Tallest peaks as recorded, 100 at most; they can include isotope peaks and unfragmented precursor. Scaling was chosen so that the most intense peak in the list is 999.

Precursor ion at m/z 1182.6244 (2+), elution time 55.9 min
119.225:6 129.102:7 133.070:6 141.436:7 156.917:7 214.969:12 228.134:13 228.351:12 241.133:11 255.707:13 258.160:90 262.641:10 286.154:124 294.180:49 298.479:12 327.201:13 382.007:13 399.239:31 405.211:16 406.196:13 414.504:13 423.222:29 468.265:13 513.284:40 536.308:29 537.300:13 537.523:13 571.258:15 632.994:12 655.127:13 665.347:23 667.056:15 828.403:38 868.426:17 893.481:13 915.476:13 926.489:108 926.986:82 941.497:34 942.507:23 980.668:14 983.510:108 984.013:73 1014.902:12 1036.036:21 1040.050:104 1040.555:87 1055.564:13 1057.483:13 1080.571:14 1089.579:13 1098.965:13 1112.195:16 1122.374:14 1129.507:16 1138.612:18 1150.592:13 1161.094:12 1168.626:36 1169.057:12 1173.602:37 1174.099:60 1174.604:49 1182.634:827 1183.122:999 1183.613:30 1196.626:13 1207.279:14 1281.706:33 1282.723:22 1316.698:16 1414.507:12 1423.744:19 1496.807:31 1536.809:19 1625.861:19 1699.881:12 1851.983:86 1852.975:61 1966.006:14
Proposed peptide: WVINPEESKLNILYELEFK
Certainty: 99%
Modified residues: none; Error: -3.0 ppm; Intensity explained: 42%; Backbone bonds with an ion: 14 of 18; Neutral mass: 2363.234 Da
Peak annotations: 129.102 -> y1-H2O; 228.134 -> int. IN; 258.160 -> a2; 286.154 -> b2; 294.180 -> y2; 327.201 -> int. VIN; 399.239 -> b3; 405.211 -> y3-H2O; 406.196 -> y3-NH3; 423.222 -> y3; 513.284 -> b4; 536.308 -> y4; 665.347 -> y5; 828.403 -> y6; 868.426 -> b7; 926.489 -> y15^2+; 926.986 -> y15^2+ isotope; 941.497 -> y7; 942.507 -> y7 isotope; 983.510 -> y16^2+; 984.013 -> y16^2+ isotope; 1036.036 -> b17^2+; 1040.050 -> y17^2+; 1040.555 -> y17^2+ isotope; 1080.571 -> y18-H2O^2+; 1089.579 -> y18^2+; 1150.592 -> y9-H2O; 1168.626 -> y9; 1173.602 -> prec-H2O^2+; 1174.099 -> prec-NH3^2+; 1174.604 -> prec-NH3^2+ isotope; 1196.626 -> b10; 1281.706 -> y10; 1423.744 -> b12; 1496.807 -> y12; 1536.809 -> b13; 1625.861 -> y13; 1699.881 -> b14; 1851.983 -> y15; 1852.975 -> y15 isotope; 1966.006 -> y16

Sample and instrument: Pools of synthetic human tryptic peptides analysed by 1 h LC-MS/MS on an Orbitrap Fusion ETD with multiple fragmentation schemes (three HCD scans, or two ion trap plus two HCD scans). The sample: run type: standard. MS2 fragmentation method: HCD. These are synthetic peptides, not a digest.